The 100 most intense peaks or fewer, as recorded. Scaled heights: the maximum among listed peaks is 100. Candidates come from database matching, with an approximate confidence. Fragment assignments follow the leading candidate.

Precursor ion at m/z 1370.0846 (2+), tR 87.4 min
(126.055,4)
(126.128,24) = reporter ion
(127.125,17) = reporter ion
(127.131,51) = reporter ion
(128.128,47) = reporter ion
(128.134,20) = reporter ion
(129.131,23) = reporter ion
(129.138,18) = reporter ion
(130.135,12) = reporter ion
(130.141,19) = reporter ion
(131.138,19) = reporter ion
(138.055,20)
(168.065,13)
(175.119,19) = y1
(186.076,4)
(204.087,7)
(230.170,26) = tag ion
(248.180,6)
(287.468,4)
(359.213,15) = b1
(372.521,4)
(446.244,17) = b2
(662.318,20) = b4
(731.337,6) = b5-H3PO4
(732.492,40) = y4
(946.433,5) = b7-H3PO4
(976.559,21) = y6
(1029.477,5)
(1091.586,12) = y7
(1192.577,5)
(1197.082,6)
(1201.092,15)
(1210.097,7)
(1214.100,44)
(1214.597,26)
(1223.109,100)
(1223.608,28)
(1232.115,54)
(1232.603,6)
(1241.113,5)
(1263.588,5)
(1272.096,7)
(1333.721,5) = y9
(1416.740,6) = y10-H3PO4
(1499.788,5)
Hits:
- (tmt)-ESSES(ph)TNT(ph)T(ph)IEDEDTK(tmt)VR (confidence 50%)
- (tmt)-ESSEST(ph)NT(ph)T(ph)IEDEDTK(tmt)VR (confidence 30%)
- (tmt)-ESSES(ph)T(ph)NTT(ph)IEDEDTK(tmt)VR (confidence 10%)
- (tmt)-ESSES(ph)T(ph)NT(ph)TIEDEDTK(tmt)VR (confidence 5%)
Localization is not certain.
Species: Mus musculus
Neutral mass: 2738.155 Da

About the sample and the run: The specimen is from Mus musculus. Urea lysis, trypsin digestion, TMT 6/10-plex labelling, pTyr IP plus IMAC, pSer/pThr motif IP, high-pH fractionation, Fe-NTA; nanoLC-MS/MS on Q Exactive Plus/HF-X Orbitrap, HCD. Recorded for this sample: method: TMT labelled, phosphopeptide enrichment, LC-MS/MS. The digest was prepared with trypsin. Acquired with HCD fragmentation.